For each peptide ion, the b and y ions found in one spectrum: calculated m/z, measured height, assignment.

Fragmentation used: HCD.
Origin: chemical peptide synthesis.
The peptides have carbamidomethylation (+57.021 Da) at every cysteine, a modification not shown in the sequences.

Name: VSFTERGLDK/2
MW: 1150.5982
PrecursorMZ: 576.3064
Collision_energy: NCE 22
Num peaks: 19
147.113 58 y1
187.108 28 b2
262.140 24 y2
334.176 3 b3
409.722 5 y7++
432.245 9 y4
435.224 3 b4
483.256 83 y8++
503.254 5 b9++
526.772 100 y9++
564.266 10 b5
588.346 31 y5
717.389 13 y6
720.367 6 b6
818.437 26 y7
890.473 22 b8
965.505 30 y8
1005.500 69 b9
1052.537 16 y9

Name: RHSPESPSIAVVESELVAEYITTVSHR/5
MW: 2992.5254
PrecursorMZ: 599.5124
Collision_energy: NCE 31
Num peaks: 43
175.119 8 y1
294.167 2 b2
304.151 1 b5++
312.178 3 y2
331.170 1 b9+++
347.667 3 b6++
350.690 1 y6++
354.849 4 b10+++
381.199 4 b3
387.872 1 b11+++
396.193 1 b7++
399.210 14 y3
420.895 2 b12+++
439.709 23 b8++
478.252 3 b4
488.764 4 y8++
496.251 30 b9++
498.278 8 y4
531.770 100 b10++
553.285 5 y9++
581.304 39 b11++
588.804 18 y10++
599.326 90 y5
607.295 3 b5
630.838 7 b12++
638.338 16 y11++
694.327 10 b6
694.880 13 y12++
695.360 13 b13++
700.374 35 y6
759.402 6 y13++
802.918 13 y14++
813.458 19 y7
867.439 12 y15++
878.411 11 b8
916.973 4 y16++
976.521 18 y8
991.496 4 b9
1062.533 12 b10
1105.564 13 y9
1161.601 3 b11
1176.601 22 y10
1275.669 7 y11

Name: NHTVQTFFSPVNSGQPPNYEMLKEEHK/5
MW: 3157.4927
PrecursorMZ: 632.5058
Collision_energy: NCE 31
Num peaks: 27
147.113 14 y1
207.111 3 y3++
252.109 10 b2
284.172 8 y2
341.169 2 b6++
353.157 3 b3
414.704 2 b7++
452.225 8 b4
488.238 2 b8++
505.582 17 y12+++
542.257 6 y4
567.275 3 y14+++
580.280 15 b10++
580.284 15 b5
660.816 3 y10++
681.331 20 b6
699.674 8 y18+++
709.343 23 y11++
728.685 3 y19+++
730.352 7 b13++
757.869 100 y12++
758.863 42 b14++
828.400 12 b7
850.409 3 y14++
950.947 6 y16++
975.468 7 b8
1514.731 3 y12

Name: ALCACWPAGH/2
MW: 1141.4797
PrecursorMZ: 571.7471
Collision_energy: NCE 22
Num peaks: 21
156.077 2 y1
185.128 16 b2
213.098 3 y2
284.135 2 y3
284.137 2 y5++
345.159 24 b3
364.153 1 y6++
381.188 33 y4
416.196 7 b4
479.687 100 y8++
536.229 8 y9++
567.267 19 y5
576.227 7 b5
727.298 19 y6
762.306 8 b6
798.335 27 y7
859.359 1 b7
930.396 1 b8
958.366 24 y8
987.418 1 b9
1071.450 1 y9

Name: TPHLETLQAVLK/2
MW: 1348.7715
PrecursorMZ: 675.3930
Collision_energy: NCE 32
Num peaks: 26
147.113 14 y1
199.108 4 b2
260.197 19 y2
336.167 9 b3
359.265 5 y3
396.716 1 b7++
430.302 6 y4
449.251 3 b4
460.745 4 b8++
496.264 4 b9++
545.798 1 b10++
558.361 3 y5
576.343 100 y10++
578.293 2 b5
624.869 11 y11++
671.445 3 y6
679.341 2 b6
772.493 9 y7
792.425 3 b7
901.535 33 y8
920.484 4 b8
991.521 11 b9
1014.619 25 y9
1090.589 5 b10
1151.678 9 y10
1203.673 1 b11

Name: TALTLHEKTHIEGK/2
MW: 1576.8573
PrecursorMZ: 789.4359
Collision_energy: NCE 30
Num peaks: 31
147.113 8 y1
173.092 48 b2
204.134 51 y2
286.176 39 b3
333.177 84 y3
387.224 42 b4
446.261 38 y4
500.308 9 b5
539.786 31 y9++
566.809 12 b10++
583.320 25 y5
596.328 22 y10++
623.351 18 b11++
637.367 23 b6
646.852 45 y11++
684.367 32 y6
687.872 72 b12++
703.394 45 y12++
716.383 28 b13++
738.912 17 y13++
766.409 34 b7
812.462 31 y7
894.504 20 b8
941.505 54 y8
995.552 10 b9
1078.564 100 y9
1132.611 23 b10
1191.648 25 y10
1245.695 27 b11
1292.696 27 y11
1374.738 17 b12

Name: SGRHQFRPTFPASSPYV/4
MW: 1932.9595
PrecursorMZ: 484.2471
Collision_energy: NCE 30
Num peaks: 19
118.086 27 y1
281.150 5 y2
301.162 1 b3
378.202 4 y3
405.544 12 b10+++
435.228 2 b7++
437.895 6 b11+++
438.221 6 b4
461.574 18 b12+++
490.585 3 b13+++
519.595 1 b14+++
534.278 5 b9++
606.301 1 b16+++
607.812 100 b10++
691.857 31 b12++
720.356 1 y7
735.373 19 b13++
778.889 34 b14++
817.410 1 y14++

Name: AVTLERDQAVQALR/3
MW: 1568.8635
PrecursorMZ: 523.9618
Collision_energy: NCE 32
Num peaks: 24
171.113 10 b2
244.153 1 y4++
272.160 2 b3
288.203 1 y2
293.687 1 y5++
359.240 3 y3
385.245 1 b4
457.241 1 b8++
487.299 9 y4
492.759 1 b9++
528.799 4 y9++
586.367 4 y5
593.320 14 y10++
641.841 1 b12++
649.862 17 y11++
657.404 3 y6
670.388 1 b6
700.386 100 y12++
749.920 2 y13++
785.463 2 y7
900.490 1 y8
913.474 1 b8
984.511 1 b9
1083.579 1 b10

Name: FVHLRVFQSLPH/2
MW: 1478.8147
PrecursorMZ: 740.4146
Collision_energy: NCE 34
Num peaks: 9
156.077 100 y1
253.130 57 y2
384.203 6 b3
514.295 5 b8++
548.817 12 y9++
557.811 7 b9++
1096.626 7 y9
1114.616 13 b9
1227.700 16 b10

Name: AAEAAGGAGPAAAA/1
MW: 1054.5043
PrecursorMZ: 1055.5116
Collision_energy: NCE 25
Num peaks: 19
232.129 3 y3
272.124 5 b3
343.161 9 b4
400.219 56 y5
414.198 8 b5
457.241 81 y6
471.220 7 b6
528.241 28 b7
585.299 29 y8
599.278 68 b8
642.321 52 y9
656.300 64 b9
713.358 26 y10
753.353 18 b10
784.395 9 y11
824.390 68 b11
895.427 100 b12
913.437 7 y12
966.464 67 b13